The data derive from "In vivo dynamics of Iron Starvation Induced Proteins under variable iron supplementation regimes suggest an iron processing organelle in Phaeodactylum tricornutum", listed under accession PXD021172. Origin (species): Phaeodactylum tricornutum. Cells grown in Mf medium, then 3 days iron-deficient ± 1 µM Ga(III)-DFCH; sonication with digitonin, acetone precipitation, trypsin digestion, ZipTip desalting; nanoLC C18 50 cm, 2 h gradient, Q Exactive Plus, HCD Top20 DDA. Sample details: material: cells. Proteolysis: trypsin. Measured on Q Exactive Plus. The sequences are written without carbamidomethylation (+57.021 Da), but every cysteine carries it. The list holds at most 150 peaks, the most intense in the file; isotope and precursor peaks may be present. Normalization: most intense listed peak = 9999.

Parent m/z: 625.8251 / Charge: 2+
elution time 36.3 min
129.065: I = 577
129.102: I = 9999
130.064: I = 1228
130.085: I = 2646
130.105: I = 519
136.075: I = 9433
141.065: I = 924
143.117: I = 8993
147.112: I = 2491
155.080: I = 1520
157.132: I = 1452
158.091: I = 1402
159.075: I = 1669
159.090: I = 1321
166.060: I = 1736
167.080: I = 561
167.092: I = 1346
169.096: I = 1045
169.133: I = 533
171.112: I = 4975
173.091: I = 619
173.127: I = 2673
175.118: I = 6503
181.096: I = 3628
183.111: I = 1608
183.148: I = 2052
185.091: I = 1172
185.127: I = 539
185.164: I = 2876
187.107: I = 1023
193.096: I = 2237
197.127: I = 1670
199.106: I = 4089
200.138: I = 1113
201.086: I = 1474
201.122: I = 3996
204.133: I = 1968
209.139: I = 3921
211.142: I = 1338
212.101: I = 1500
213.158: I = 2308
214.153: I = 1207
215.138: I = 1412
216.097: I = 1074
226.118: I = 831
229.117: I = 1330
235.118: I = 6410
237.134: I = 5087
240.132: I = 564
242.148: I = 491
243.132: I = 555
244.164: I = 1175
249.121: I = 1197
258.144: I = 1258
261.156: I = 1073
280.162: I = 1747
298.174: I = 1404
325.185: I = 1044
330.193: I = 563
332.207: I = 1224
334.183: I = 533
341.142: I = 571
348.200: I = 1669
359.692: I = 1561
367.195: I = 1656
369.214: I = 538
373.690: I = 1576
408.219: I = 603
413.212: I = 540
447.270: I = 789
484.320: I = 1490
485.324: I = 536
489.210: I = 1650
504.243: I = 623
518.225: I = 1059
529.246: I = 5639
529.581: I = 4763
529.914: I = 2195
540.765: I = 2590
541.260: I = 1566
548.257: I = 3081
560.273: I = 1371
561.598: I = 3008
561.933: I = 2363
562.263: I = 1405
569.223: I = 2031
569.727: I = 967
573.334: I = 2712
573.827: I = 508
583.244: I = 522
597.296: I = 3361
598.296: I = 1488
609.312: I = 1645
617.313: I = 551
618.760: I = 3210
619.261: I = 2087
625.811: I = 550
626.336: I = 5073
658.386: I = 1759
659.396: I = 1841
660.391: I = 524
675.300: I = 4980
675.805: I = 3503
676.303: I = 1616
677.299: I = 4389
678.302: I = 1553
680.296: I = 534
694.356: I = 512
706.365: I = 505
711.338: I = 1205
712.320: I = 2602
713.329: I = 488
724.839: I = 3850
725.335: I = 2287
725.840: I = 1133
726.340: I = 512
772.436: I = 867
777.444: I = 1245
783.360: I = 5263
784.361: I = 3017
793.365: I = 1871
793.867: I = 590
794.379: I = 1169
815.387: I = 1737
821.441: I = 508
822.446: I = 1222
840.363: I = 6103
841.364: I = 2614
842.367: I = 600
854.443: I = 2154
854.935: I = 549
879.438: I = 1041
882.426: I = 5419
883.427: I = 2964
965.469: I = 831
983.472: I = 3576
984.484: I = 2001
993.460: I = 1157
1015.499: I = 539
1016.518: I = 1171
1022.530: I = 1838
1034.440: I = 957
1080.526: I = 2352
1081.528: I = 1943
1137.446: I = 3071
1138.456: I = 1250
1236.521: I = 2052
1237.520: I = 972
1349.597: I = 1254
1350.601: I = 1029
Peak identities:
143.117	a2
158.091	y1-NH3
171.112	b2
175.118	y1
369.214	b4
540.765	y10^2+
597.296	y5
598.296	y5 M+1
712.320	y6
713.329	y6 M+1
783.360	y7
784.361	y7 M+1
882.426	y8
883.427	y8 M+1
965.469	y9-H2O
983.472	y9
1080.526	y10
1081.528	y10 M+1
Best hit: AVPTVADTSSFR
Estimated probability: 0.99
Mods: none | Molecular formula: C54H87N15O19 | Cleavages seen: 7 of 11 | Protein's organism: Phaeodactylum tricornutum | Order not fixed by the main ion series: A1-V2, T8-F11